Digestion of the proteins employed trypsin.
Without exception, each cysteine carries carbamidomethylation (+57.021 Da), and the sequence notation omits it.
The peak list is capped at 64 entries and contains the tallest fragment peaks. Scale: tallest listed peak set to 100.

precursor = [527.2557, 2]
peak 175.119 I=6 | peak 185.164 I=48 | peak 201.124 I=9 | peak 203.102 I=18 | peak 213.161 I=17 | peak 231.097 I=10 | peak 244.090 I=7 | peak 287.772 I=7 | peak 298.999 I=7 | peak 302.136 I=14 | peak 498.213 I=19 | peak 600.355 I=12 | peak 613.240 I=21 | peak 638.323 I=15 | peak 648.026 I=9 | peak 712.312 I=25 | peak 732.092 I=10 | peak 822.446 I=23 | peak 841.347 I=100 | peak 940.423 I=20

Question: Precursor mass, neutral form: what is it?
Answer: First m/z − 1.00728, then × 2: 1052.497 Da.

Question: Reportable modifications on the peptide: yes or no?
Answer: Negative.

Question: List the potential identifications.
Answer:
- LVEVDCYR, 0.99

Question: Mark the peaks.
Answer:
175.119  y1
185.164  a2
213.161  b2
498.213  y3
613.240  y4
712.312  y5
841.347  y6
940.423  y7